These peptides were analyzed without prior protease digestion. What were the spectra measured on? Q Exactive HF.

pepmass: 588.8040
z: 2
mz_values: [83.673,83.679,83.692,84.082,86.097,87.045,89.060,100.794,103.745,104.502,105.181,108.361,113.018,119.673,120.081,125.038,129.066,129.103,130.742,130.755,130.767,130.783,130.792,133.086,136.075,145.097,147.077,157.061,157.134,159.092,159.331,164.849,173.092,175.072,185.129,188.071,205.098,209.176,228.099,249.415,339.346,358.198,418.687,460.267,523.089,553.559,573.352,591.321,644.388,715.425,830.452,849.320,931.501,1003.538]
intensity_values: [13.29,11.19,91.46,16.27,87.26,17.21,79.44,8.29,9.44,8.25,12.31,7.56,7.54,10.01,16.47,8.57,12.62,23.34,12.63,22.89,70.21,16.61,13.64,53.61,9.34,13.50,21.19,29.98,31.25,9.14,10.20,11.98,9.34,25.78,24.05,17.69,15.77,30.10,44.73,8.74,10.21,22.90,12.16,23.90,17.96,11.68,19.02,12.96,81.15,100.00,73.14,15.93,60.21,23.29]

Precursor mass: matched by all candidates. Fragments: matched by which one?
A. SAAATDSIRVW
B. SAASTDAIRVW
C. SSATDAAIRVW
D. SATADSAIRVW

The answer is C.

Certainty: 0.99
Assigned peaks: 86.10 [immonium L/I], 145.10 [AT-CO internal], 147.08 [a2], 157.06 [b2-H2O], 157.13 [AI-CO internal], 159.09 [immonium W], 173.09 [AT internal], 175.07 [b2], 185.13 [AI internal], 205.10 [y1], 228.10 [b3-H2O], 460.27 [y3], 573.35 [y4], 644.39 [y5], 715.43 [y6], 830.45 [y7], 931.50 [y8]